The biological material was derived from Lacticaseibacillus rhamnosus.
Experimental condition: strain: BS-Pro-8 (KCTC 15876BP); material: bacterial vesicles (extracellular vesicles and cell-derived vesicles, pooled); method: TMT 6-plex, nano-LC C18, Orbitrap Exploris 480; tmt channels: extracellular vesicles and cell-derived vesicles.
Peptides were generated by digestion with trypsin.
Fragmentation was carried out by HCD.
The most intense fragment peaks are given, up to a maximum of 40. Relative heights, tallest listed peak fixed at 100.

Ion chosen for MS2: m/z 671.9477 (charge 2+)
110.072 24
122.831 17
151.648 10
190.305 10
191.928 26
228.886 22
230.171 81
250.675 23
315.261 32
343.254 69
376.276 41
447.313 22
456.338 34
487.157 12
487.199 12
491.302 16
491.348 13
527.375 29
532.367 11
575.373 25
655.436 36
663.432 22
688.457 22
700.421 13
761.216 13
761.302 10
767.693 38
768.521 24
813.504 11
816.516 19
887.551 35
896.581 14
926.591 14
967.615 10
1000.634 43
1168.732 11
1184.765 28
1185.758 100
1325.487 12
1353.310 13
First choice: (tmt)-IIAQLQAK(tmt)
Confidence: 0.99
Modifications: a TMT 6/10/11-plex tag on the N-terminus and a TMT 6/10/11-plex tag on K8; Molecular formula: C56[13C]8H113N13[15N]2O15; Monoisotopic mass: 1341.8750 Da; Explained intensity: 55%; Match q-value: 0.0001; From protein: DNA ligase (ligA, A0AAC9LWC2); Position in protein: 461-468; Observed mass: 1341.881 Da
Assignments:
- 376.276: y1
- 447.313: y2
- 575.373: y3
- 688.457: y4
- 816.516: y5
- 887.551: y6
- 1000.634: y7
- 343.254: b1
- 456.338: b2
- 527.375: b3
- 655.436: b4
- 768.521: b5
- 896.581: b6
- 967.615: b7
- 315.261: a1
- 663.432: p-NH3^2
- 230.171: tag ion